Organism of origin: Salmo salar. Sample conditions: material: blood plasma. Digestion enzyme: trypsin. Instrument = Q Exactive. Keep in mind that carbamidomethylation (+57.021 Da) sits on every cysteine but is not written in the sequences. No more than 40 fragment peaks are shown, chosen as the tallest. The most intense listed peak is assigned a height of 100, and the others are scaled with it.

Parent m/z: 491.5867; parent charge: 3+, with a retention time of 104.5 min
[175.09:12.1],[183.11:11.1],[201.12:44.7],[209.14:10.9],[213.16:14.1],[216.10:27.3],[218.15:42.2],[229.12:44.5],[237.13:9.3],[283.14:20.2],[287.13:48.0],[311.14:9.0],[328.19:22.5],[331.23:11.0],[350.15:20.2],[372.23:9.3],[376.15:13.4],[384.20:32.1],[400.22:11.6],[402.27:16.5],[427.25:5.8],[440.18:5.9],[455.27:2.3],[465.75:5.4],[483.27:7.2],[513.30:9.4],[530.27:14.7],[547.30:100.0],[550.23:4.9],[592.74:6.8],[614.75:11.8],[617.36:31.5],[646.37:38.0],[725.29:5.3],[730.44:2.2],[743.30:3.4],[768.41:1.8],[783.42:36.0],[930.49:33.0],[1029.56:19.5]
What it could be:
- MAFYETISQAIKA	0.99
Molecular formula: C67H105N15O20S
Calculated monoisotopic mass: 1471.7381 Da
Precursor error: +0.1 ppm
Backbone bonds with an ion: 6 of 12
From protein: Apolipoprotein A-I (APOA1, B5XBH3)
Residues: 250-262
Observed mass: 1471.738 Da
Termini: one end was not made by the enzyme
Order taken from the database: M1-F3, Y4-T6, S8-Q9, K12-A13
Fragment matches: a2 (175.09) | y2-NH3 (201.12) | y2 (218.15) | int SQA (287.13) | y3 (331.23) | b3 (350.15) | int ISQA (400.22) | y4 (402.27) | int FYE (440.18) | y5-NH3 (513.30) | y6 (617.36) | b6-H2O (725.29) | y7 (730.44) | b6 (743.30)